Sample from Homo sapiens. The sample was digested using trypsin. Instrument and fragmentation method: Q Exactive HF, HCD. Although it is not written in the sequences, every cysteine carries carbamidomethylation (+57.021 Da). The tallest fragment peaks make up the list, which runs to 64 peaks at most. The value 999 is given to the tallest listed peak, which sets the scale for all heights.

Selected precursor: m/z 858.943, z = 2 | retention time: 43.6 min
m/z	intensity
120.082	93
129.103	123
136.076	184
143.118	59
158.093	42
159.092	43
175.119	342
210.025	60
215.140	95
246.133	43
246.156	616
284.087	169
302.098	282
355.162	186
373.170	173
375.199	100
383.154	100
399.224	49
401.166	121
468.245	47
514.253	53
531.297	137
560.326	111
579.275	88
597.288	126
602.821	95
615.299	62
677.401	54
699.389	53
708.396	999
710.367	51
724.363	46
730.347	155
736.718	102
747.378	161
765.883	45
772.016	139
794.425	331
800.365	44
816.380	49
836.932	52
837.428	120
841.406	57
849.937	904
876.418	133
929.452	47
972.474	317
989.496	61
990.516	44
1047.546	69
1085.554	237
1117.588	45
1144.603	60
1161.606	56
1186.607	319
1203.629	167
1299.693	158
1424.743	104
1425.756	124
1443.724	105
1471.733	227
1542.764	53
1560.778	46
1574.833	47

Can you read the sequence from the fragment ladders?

Since the precursor at m/z 858.943 has charge 2+, its neutral mass is 1715.871 Da.

y ions in order from the C-terminus, measured from water plus a proton (19.018):
y1 175.119: +156.101 = R
y2 246.156: +71.037 = A
y3 375.199: +129.043 = E
y4 531.297: +156.098 = R
y6 747.378: +216.081 = a mass that would fit D + T, or E + S
y7 876.418: +129.040 = E
y8 989.496: +113.078 = L/I
y10 1203.629: +214.133 = a mass that would fit L/I + T
Difference between MH+ and the last y ion: 513.25 = a stretch of undetermined residues

b series, N-terminal residue first, counted from a proton (1.007):
b ion 302.098: +301.091 = a mass that would fit D + W
b ion 401.166: +99.068 = V
b ion 514.253: +113.087 = L/I
b ion 615.299: +101.046 = T
b ion 1471.733: +856.434 = a stretch of undetermined residues
b ion 1542.764: +71.031 = A
From the final b ion to the whole peptide (MH+ minus water): 156.10 = R

Between the cleavages of b 615.299 and y 989.496, by the precursor mass: 113.09 = L/I

The steps fix (301.091 Da)VLTLLE(216.081 Da)REAR, where a mass stands for residues that they leave open. Read L as L or I.

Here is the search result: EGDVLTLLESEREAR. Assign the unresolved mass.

EGD accounts for the 301.091 gap (calc. 301.091).
SE accounts for the 216.081 gap (calc. 216.075).
Calculated mass 1715.869 Da; observed 1715.871 Da.

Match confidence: high, 99%
Assignments: {"158.09": "y1-17", "175.12": "y1", "215.14": "int LT", "246.16": "y2", "284.09": "b3-18", "302.10": "b3", "373.17": "a4", "375.20": "y3", "383.15": "b4-18", "401.17": "b4", "514.25": "b5", "531.30": "y4", "597.29": "b6-18", "615.30": "b6", "699.39": "y12-18^2", "708.40": "y12^2", "710.37": "b7-18", "730.35": "y6-17", "747.38": "y6", "794.43": "y14^2", "849.94": "precursor-18^2", "876.42": "y7", "972.47": "y8-17", "989.50": "y8", "1085.55": "y9-17", "1203.63": "y10", "1299.69": "y11-17", "1443.72": "a13", "1471.73": "b13", "1542.76": "b14"}